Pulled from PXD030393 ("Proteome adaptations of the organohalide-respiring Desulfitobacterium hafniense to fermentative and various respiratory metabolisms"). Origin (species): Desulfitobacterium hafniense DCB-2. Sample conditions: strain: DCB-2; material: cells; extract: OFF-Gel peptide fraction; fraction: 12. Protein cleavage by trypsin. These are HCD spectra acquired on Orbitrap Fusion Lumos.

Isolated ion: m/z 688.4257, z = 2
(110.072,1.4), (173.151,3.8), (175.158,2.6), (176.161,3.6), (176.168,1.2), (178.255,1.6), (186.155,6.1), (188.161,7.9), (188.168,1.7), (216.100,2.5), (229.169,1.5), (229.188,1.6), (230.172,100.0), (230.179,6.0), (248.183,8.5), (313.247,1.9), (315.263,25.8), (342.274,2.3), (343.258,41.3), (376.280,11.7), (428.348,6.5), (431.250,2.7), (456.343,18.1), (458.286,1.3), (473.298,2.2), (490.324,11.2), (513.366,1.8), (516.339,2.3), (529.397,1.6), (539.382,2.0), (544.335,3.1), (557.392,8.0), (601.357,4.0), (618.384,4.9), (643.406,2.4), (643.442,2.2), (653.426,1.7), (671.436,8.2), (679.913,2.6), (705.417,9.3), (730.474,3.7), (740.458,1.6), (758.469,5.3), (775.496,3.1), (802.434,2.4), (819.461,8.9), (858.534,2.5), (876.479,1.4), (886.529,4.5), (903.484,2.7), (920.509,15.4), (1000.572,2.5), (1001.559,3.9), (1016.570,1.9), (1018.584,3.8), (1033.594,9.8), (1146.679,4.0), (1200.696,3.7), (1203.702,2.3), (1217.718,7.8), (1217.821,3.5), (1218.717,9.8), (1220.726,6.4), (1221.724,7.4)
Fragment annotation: 376.28 y1, 490.32 y2, 618.38 y3, 705.42 y4, 819.46 y5, 920.51 y6, 1033.59 y7, 343.26 b1, 456.34 b2, 557.39 b3, 671.44 b4, 758.47 b5, 886.53 b6, 1000.57 b7, 473.30 y2-NH3, 601.36 y3-NH3, 802.43 y5-NH3, 903.48 y6-NH3, 1016.57 y7-NH3, 539.38 b3-H2O, 653.43 b4-H2O, 740.46 b5-H2O, 315.26 a1, 428.35 a2, 529.40 a3, 643.44 a4, 730.47 a5, 858.53 a6, 679.91 p-NH3++, 216.10 TN internal, 230.17 cleaved tag
ID: [TMT6plex]-LITNSQNK[TMT6plex], probability 99%
Mods: a TMT 6/10/11-plex tag on the N-terminus and a TMT 6/10/11-plex tag on K8 | Monoisotopic mass: 1374.8237 Da | Mass error: +9.6 ppm | Intensity explained: 73% | Bonds covered: 7 of 7 | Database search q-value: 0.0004 | Protein: Periplasmic solute binding protein (Dhaf_2998, B8FYU8) | Taxon: Desulfitobacterium hafniense | Precursor neutral mass: 1374.837 Da | Order taken from the database: none